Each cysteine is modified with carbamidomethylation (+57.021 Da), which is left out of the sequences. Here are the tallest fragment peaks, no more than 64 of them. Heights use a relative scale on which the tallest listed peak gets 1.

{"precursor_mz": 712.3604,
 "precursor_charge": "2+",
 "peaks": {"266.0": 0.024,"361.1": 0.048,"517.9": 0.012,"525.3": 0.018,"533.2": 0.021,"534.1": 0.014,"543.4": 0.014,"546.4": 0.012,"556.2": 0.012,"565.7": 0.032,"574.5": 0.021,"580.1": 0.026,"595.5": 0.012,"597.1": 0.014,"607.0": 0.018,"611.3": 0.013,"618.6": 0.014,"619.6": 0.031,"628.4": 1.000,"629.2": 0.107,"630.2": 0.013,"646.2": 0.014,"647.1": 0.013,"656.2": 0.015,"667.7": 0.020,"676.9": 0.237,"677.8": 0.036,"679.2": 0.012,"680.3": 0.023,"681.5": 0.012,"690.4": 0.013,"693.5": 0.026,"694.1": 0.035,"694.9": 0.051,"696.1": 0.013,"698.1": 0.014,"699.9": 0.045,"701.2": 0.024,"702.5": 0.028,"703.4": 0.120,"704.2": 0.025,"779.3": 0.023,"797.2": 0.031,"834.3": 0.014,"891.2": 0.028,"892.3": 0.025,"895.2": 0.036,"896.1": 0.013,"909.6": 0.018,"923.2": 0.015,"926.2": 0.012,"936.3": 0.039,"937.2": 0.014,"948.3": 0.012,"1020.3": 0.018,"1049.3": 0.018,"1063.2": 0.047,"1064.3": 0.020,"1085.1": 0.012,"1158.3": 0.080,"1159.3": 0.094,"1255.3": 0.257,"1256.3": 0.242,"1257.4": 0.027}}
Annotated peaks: 361.1 is y2, 891.2 is y6, 1158.3 is y9, 1255.3 is y10, 628.4 is y10^2+, 676.9 is y11^2+, 266.0 is b3, 533.2 is b6, 1063.2 is b10, 667.7 is y11-H2O^2+, 703.4 is prec-H2O^2+, 1064.3 is b10 isotope, 1256.3 is y10 isotope
Leading candidate: APPPGITNWEWR (confidence 0.90)
Mods: none
Formula: C67H94N18O17
Theoretical neutral mass: 1422.7044 Da
Intensity explained: 64%
Taxon: Ceratopteris richardii

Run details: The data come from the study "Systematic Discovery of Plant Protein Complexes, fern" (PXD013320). The analysed material came from Ceratopteris richardii. Conditions of this sample: run type: fraction series; material: frond extract; extract: native extract, size exclusion chromatography. The proteins underwent trypsin digestion. For these measurements the instrument was Orbitrap Fusion. Fragment m/z values are accurate only to about 0.5.